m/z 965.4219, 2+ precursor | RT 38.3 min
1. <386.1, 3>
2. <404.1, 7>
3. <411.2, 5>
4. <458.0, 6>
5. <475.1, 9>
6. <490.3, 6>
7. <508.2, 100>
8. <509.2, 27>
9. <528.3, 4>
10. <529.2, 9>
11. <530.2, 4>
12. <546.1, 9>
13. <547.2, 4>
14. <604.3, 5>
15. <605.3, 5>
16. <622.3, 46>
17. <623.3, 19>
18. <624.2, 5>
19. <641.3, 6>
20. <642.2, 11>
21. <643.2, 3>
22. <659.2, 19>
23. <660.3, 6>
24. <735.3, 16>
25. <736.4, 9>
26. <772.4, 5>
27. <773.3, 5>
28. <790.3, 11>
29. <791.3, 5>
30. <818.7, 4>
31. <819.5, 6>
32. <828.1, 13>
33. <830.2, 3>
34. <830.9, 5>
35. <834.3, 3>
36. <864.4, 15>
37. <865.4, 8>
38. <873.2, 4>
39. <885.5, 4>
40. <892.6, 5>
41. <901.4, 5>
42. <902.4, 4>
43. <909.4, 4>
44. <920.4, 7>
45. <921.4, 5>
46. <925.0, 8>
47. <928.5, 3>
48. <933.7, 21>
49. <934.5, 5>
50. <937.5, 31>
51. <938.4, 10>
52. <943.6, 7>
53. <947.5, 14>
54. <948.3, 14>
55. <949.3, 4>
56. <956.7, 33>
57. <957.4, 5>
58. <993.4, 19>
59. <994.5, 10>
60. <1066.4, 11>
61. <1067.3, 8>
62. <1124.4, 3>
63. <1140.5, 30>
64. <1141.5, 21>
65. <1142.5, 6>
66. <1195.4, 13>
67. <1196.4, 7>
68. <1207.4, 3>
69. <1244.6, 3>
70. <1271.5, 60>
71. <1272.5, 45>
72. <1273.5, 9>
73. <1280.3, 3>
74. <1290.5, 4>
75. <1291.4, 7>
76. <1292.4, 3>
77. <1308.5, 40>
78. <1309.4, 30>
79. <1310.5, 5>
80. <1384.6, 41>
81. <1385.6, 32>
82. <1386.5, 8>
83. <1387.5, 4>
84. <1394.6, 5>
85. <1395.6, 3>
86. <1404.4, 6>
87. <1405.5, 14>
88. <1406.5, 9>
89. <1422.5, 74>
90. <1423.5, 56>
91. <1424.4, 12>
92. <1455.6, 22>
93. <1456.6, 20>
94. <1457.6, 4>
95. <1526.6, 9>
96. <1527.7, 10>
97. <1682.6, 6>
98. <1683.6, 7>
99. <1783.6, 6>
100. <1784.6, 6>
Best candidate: C(+57.02)DQAALMM(+15.99)EELNPYTK
Estimated confidence: almost certain
Mods: carbamidomethylation on C1 and oxidation on M8
Chemical formula: C80H128N20O29S3
Theoretical neutral mass: 1928.8318 Da
Precursor error: -1.3 ppm
Share of listed intensity explained: 83%
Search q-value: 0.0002
Measured neutral mass: 1928.829 Da
Order taken from the database: C1-D2
Peak annotations: 411.2 y3, 508.2 y4, 622.3 y5, 735.3 y6, 864.4 y7, 993.4 y8, 1140.5 y9, 1271.5 y10, 1384.6 y11, 1455.6 y12, 1526.6 y13, 828.1 y14²⁺, 404.1 b3, 475.1 b4, 546.1 b5, 659.2 b6, 790.3 b7, 937.5 b8, 1066.4 b9, 1195.4 b10, 1308.5 b11, 1422.5 b12, 1682.6 b14, 1783.6 b15, 490.3 y4-H2O, 604.3 y5-H2O, 386.1 b3-H2O, 458.0 b4-NH3, 528.3 b5-H2O, 529.2 b5-NH3, 641.3 b6-H2O, 642.2 b6-NH3, 772.4 b7-H2O, 1290.5 b11-H2O, 1291.4 b11-NH3, 1404.4 b12-H2O, 1405.5 b12-NH3, 1394.6 a12, 956.7 precursor-H2O²⁺, 509.2 y4 isotope, 530.2 b5-NH3 isotope, 547.2 b5 isotope, 623.3 y5 isotope, 643.2 b6-NH3 isotope, 660.3 b6 isotope, 736.4 y6 isotope, 791.3 b7 isotope, 865.4 y7 isotope, 938.4 b8 isotope, 994.5 y8 isotope, 1067.3 b9 isotope, 1141.5 y9 isotope, 1196.4 b10 isotope, 1272.5 y10 isotope, 1292.4 b11-NH3 isotope, 1309.4 b11 isotope, 1385.6 y11 isotope, 1406.5 b12-NH3 isotope, 1423.5 b12 isotope, 1456.6 y12 isotope, 1527.7 y13 isotope, 1683.6 b14 isotope, 1784.6 b15 isotope

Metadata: Sample conditions: run type: standard; material: synthetic tryptic peptide pool. These are CID spectra acquired on Orbitrap Fusion ETD. Expect fragment mass errors of up to 0.5 m/z. The peptides are synthetic standards.